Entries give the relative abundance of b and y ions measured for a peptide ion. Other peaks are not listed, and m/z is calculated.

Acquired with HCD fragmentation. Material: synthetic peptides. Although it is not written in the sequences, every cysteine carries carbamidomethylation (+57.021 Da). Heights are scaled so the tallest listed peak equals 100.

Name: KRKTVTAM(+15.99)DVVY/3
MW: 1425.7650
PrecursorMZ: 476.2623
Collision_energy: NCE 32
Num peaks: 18
182.081 88 y1+
281.150 10 y2+
285.203 1 b2+
307.211 1 b5++
357.735 1 b6++
393.253 6 b7++
413.298 1 b3+
466.771 13 b8++
514.346 1 b4+
524.284 100 b9++
573.819 67 b10++
613.414 4 b5+
623.353 23 b11++
714.462 3 b6+
785.499 4 b7+
932.535 2 b8+
1047.562 4 b9+
1146.630 2 b10+

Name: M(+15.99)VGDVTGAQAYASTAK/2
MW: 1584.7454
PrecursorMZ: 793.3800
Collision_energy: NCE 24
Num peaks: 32
147.113 3 y1+
218.150 5 y2+
247.111 52 b2+
304.133 15 b3+
319.198 7 y3+
406.230 16 y4+
419.159 59 b4+
477.267 18 y5+
518.228 42 b5+
534.770 3 y11++
584.304 1 y12++
619.276 19 b6+
640.330 16 y6+
670.328 3 y14++
676.297 5 b7+
711.367 19 y7+
719.862 2 y15++
747.334 7 b8+
839.426 22 y8+
875.393 4 b9+
910.463 14 y9+
946.430 5 b10+
967.484 67 y10+
1068.532 100 y11+
1109.493 3 b11+
1167.600 22 y12+
1180.530 3 b12+
1267.562 1 b13+
1282.627 13 y13+
1339.649 53 y14+
1368.610 1 b14+
1438.717 2 y15+

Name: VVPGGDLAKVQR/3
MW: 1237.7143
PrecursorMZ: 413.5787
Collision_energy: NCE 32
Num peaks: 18
175.119 35 y1+
199.144 23 b2+
201.627 1 y3++
265.674 8 y4++
301.193 7 y5++
303.178 22 y2+
357.735 14 y6++
402.246 58 y3+
415.248 9 y7++
443.759 20 y8++
472.270 93 y9++
520.796 100 y10++
530.341 57 y4+
601.378 70 y5+
714.462 38 y6+
829.489 9 y7+
886.510 23 y8+
943.532 73 y9+

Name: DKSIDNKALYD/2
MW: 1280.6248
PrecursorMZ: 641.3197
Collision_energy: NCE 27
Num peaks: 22
134.045 4 y1+
244.129 59 b2+
297.108 100 y2+
331.161 22 b3+
410.192 9 y3+
436.727 6 b8++
444.245 19 b4+
481.229 3 y4+
493.269 21 b9++
559.272 30 b5+
574.801 60 b10++
583.806 37 y10++
609.324 7 y5+
673.315 5 b6+
723.367 25 y6+
801.410 10 b7+
838.394 28 y7+
872.447 16 b8+
951.478 20 y8+
985.531 50 b9+
1038.510 52 y9+
1148.595 2 b10+

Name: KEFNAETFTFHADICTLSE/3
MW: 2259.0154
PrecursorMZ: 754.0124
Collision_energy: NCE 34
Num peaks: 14
148.060 100 y1+
235.092 89 y2+
258.145 5 b2+
405.213 9 b3+
590.293 10 b5+
608.288 4 b10++
676.817 9 b11++
712.336 7 b12++
719.336 7 b6+
769.849 50 b13++
820.384 7 b7+
826.391 20 b14++
906.406 8 b15++
1215.568 5 b10+

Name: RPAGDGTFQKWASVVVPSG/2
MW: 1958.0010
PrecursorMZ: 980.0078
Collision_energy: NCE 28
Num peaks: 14
260.124 58 y3+
359.193 15 y4+
497.247 14 b5+
579.319 10 y11++
622.812 21 b11++
658.331 20 b12++
751.381 36 b14++
800.915 63 b15++
802.384 16 b8+
850.449 100 b16++
930.443 23 b9+
1058.538 11 b10+
1315.654 15 b12+
1699.891 18 b16+

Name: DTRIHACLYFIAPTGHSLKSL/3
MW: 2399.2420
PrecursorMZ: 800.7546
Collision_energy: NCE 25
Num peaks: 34
132.102 2 y1+
219.134 6 y2+
347.229 5 y3+
371.216 2 y7++
427.701 13 b7++
470.267 27 y9++
484.243 44 b8++
505.785 16 y10++
547.345 3 y5+
562.327 5 y11++
565.774 67 b9++
623.326 7 b5+
635.861 4 y12++
639.308 100 b10++
694.363 3 b6+
695.850 46 b11++
717.393 3 y13++
731.369 51 b12++
741.425 3 y7+
830.419 3 b14++
842.473 4 y8+
927.459 3 b16++
939.526 65 y9+
967.478 7 b8+
970.975 3 b17++
1010.563 36 y10+
1027.517 6 b18++
1091.565 5 b19++
1123.647 12 y11+
1130.541 6 b9+
1270.715 6 y12+
1277.609 3 b10+
1433.779 3 y13+
1461.731 4 b12+

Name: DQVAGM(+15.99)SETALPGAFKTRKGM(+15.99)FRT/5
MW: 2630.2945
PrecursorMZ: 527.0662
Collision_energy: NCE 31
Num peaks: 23
120.066 14 y1+
244.093 33 b2+
343.161 9 b3+
414.198 4 b4+
453.584 2 y11+++
456.248 2 y7++
471.220 9 b5+
472.591 2 y12+++
504.942 88 y13+++
506.771 3 y8++
542.636 16 y14+++
566.315 5 y15+++
570.819 3 y9++
599.998 15 y16+++
618.255 2 b6+
644.353 8 y10++
672.023 5 y18+++
679.872 4 y11++
708.382 13 y12++
756.909 100 y13++
813.451 6 y14++
848.969 3 y15++
899.493 4 y16++

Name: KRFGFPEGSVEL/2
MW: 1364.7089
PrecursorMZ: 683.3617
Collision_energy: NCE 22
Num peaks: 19
132.102 1 y1+
261.145 5 y2+
285.203 2 b2+
360.213 2 y3+
431.732 1 b7++
503.759 7 b9++
504.266 5 y5+
553.293 29 b10++
617.814 100 b11++
636.362 14 b5+
730.362 13 y7+
862.457 8 b7+
877.430 1 y8+
919.478 2 b8+
1006.510 5 b9+
1081.520 2 y10+
1105.579 16 b10+
1234.621 2 b11+
1237.621 3 y11+

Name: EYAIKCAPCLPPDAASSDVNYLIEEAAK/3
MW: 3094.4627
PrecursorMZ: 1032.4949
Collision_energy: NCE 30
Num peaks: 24
147.113 5 y1+
218.150 3 y2+
289.187 4 y3+
293.113 5 b2+
364.150 11 b3+
418.230 3 y4+
477.234 3 b4+
547.272 8 y5+
603.786 3 b10++
660.356 9 y6+
773.440 7 y7+
836.397 11 b7+
933.450 3 b8+
945.460 100 y18++
1050.547 9 y9+
1093.480 5 b9+
1149.615 7 y10+
1206.565 24 b10+
1264.642 4 y11+
1351.674 5 y12+
1438.706 13 y13+
1509.743 7 y14+
1792.860 5 y17+
1889.913 4 y18+

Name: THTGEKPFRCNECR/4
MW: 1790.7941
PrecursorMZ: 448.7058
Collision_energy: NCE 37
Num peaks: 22
175.119 8 y1+
239.114 39 b2+
335.150 23 y2+
340.162 5 b3+
380.168 7 y8+++
397.183 4 b4+
422.866 1 y9+++
447.687 6 y6++
464.192 4 y3+
484.887 1 y11+++
518.570 2 y12+++
521.221 33 y7++
526.226 5 b5+
564.256 1 y13+++
569.748 100 y8++
578.235 3 y4+
633.795 8 y9++
654.321 1 b6+
698.316 3 y10++
726.827 5 y11++
738.266 7 y5+
777.351 3 y12++